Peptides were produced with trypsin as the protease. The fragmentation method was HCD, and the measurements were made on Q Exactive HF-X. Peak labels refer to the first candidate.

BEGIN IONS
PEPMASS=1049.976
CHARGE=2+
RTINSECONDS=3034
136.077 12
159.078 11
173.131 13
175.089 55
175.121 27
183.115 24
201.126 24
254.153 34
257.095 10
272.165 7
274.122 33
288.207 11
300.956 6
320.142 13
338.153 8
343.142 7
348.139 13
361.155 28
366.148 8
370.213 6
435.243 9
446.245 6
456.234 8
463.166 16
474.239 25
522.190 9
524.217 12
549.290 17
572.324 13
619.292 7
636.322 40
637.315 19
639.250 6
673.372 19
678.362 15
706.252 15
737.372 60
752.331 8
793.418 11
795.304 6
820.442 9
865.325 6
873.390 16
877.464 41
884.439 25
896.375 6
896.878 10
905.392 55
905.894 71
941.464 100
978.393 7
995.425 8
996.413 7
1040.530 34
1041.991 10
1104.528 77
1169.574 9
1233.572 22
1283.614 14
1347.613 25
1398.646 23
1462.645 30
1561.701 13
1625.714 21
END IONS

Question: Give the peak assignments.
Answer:
175.121  y1
288.207  y2
435.243  y3
549.290  y4
636.322  y5
737.372  y6
884.439  y7
941.464  y8
1104.528  y9
1233.572  y10
1347.613  y11
1462.645  y12
1625.714  y13
201.126  b2
272.165  b3
474.239  b4
752.331  b6
995.425  b8
572.324  y5-CH4SO
673.372  y6-CH4SO
820.442  y7-CH4SO
877.464  y8-CH4SO
1040.530  y9-CH4SO
1169.574  y10-CH4SO
1283.614  y11-CH4SO
1398.646  y12-CH4SO
1561.701  y13-CH4SO
905.392  y14-H2O 2+
905.894  y14-NH3 2+
183.115  b2-H2O
254.153  b3-H2O
456.234  b4-H2O
619.292  b5-H2O
978.393  b8-NH3
173.131  a2
446.245  a4
159.078  internal SA
274.122  internal AW[Oxidation]
338.153  internal W[Oxidation]Y-CO
343.142  internal SAW[Oxidation]-H2O
361.155  internal SAW[Oxidation]
366.148  internal W[Oxidation]Y
522.190  internal YDNE
524.217  internal SAW[Oxidation]Y
136.077  imm Y

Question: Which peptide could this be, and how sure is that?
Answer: ISAW[Oxidation]YDNEYGFTSNM[Oxidation]IR
P(correct): 90%

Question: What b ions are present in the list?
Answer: b2, b3, b4, b6 and b8.

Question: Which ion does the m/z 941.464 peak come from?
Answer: m/z 941.464 corresponds to y8, i.e. the last 8 residues (GFTSNMIR), charge 1+.